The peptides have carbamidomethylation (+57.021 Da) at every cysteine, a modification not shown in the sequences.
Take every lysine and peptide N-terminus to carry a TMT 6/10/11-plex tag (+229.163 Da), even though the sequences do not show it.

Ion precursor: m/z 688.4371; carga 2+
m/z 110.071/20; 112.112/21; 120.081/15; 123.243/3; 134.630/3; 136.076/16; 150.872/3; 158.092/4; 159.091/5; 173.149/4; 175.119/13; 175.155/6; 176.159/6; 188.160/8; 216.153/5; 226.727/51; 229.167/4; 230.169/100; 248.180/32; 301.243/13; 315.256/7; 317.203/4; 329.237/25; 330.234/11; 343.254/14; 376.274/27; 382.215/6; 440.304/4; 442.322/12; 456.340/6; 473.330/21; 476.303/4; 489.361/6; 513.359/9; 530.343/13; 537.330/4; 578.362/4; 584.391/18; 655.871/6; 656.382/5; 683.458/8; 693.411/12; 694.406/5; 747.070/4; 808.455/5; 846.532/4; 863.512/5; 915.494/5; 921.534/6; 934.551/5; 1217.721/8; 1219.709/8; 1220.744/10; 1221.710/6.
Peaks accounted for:
mz,ion
376.274,y1 +K
473.330,y2 +P
530.343,y3 +G
693.411,y4 +Y
863.512,y6 +AV
934.551,y7 +A
329.237,b1 +V
442.322,b2 +L
513.359,b3 +A
584.391,b4 +A
683.458,b5 +V
846.532,b6 +Y
301.243,a1
136.076,imm. Y
230.169,cleaved tag
694.406,y4 13C
Top candidate: VLAAVYGPK
Posterior probability: 0.99
Next best: -
PTMs: only the fixed ones; Elemental formula: C60[13C]8H112N12[15N]2O15; Cleavages seen: 8 of 8; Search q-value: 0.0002; Stretches of unproven order: none

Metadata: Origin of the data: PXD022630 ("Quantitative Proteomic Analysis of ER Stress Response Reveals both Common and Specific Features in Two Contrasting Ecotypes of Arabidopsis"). Species of origin: Arabidopsis thaliana. The sample: material: whole seedlings. The digesting enzyme was trypsin. MS/MS on Q Exactive, fragmentation by HCD.